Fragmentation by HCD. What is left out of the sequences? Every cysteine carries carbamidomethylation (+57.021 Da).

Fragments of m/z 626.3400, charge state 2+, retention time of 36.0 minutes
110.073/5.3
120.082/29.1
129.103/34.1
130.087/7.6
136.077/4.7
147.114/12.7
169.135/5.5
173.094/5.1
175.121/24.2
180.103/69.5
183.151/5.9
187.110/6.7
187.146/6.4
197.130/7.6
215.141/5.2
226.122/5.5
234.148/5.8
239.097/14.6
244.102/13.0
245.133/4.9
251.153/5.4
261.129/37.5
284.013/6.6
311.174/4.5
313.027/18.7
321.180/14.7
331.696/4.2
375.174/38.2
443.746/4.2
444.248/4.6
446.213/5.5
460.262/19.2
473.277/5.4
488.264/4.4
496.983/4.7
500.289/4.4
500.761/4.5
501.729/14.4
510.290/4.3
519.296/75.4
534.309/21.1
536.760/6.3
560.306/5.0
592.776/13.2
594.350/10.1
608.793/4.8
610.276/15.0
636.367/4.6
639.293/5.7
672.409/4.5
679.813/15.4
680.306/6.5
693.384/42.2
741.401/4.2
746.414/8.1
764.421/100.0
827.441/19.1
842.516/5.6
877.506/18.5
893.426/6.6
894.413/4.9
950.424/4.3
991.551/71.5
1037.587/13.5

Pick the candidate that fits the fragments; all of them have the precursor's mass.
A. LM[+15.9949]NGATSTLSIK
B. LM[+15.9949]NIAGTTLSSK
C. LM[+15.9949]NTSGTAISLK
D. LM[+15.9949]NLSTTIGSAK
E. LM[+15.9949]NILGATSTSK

B, namely LM[+15.9949]NIAGTTLSSK. Matched b and y fragment ions: 5 for A, 10 for B, 5 for C, 6 for D and 7 for E.

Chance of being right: 0.99
What each peak is:
764.421 y8
991.551 y10
693.384 y7
375.174 b3
261.129 b2
129.103 y1-H2O
877.506 y9
321.180 y3
147.114 y1
746.414 y8-H2O
130.087 y1-NH3
197.130 b2-CH4SO
234.148 y2
446.213 internal M[+15.9949]NIA
636.367 y6
311.174 b3-CH4SO